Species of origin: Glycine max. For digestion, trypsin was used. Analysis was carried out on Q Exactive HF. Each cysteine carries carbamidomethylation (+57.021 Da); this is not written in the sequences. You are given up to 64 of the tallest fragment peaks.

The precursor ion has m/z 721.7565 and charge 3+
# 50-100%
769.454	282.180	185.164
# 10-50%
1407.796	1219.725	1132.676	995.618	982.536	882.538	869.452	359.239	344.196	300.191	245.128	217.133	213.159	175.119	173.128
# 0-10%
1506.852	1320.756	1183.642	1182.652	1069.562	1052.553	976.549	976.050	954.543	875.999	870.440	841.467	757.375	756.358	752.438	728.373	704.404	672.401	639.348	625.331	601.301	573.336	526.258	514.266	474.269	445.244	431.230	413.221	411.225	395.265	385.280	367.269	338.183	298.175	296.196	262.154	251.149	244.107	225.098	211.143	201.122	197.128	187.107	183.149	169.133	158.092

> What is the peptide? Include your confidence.
LVSLPFVSTSHLIPVVDIAR
Confidence in the match: 0.99

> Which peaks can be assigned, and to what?
y7 = 769.454, a2 = 185.164, b3-H2O = 282.180, b2 = 213.159, internal PF = 245.128, b3 = 300.191, y8 = 882.538, y3 = 359.239, y9 = 995.618, internal PF-CO = 217.133, y13 = 1407.796, y10 = 1132.676, y11 = 1219.725, internal PFV = 344.196, y1 = 175.119, internal SL-CO = 173.128, y12 = 1320.756, y16^2+ = 875.999, internal PFVS = 431.230, y5 = 573.336, internal SL = 201.122, y14 = 1506.852, internal VS = 187.107, b4-H2O = 395.265, internal PVVD = 411.225, y4 = 474.269, internal PV-CO = 169.133, internal HL = 251.149, internal SHL = 338.183, internal LP-CO = 183.149, internal PV = 197.128, internal SLP = 298.175, y7-NH3 = 752.438, internal SH = 225.098, internal LP = 211.143, y6 = 672.401, y1-NH3 = 158.092, internal SLPF = 445.244, internal PVV = 296.196, y13^2+ = 704.404, y18^2+ = 976.050

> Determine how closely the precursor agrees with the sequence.
Compared with the calculated m/z (721.7561), the error amounts to +0.6 ppm.

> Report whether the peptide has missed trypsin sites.
It has none.

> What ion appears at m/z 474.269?
The identity of the m/z 474.269 peak is y4: the last 4 residues (DIAR), charge 1+.